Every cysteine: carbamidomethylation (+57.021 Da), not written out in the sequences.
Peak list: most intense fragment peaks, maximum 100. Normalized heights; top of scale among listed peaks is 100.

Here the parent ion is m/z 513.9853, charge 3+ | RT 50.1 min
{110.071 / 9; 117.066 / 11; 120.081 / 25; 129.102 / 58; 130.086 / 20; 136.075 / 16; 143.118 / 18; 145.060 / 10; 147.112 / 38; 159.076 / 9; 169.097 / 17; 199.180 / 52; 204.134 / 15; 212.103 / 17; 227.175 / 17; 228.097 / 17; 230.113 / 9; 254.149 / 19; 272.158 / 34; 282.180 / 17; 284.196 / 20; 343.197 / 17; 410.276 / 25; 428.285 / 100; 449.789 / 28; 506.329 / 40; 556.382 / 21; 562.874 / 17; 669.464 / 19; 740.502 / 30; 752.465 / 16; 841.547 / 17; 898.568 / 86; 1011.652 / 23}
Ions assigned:
147.112,y1 +K
428.285,y4 +PAL
556.382,y5 +K
669.464,y6 +L
740.502,y7 +A
841.547,y8 +T
898.568,y9 +G
449.789,y9++
1011.652,y10 +I
506.329,y10++
562.874,y11++ +I
145.060,b2 +GS
129.102,y1-H2O
130.086,y1-NH3
410.276,y4-H2O
228.097,b3-H2O
117.066,a2
159.076,internal TG
169.097,internal PA
199.180,internal LI-CO
212.103,internal GTA-H2O
227.175,internal LI
230.113,internal GTA
254.149,internal TGL-H2O
272.158,internal TGL
282.180,internal PAL
284.196,internal GLI
343.197,internal IGTA
Potential peptides:
  GSTGLIIGTALKPALK (prob. 99%)
Mods: none; Molecular formula: C70H126N18O20; Error: -3.6 ppm; Intensity explained: 89%; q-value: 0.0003; Protein match: Apolipoprotein F (APOF, A0ABZ3NNH3); Species: Bos taurus; Observed mass: 1538.934 Da; Order not fixed by the main ion series: G1-S2, T3-L5, P13-L15

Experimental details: The sample was taken from Bos taurus. Enzyme used for proteolysis: trypsin. Instrument used: Q Exactive.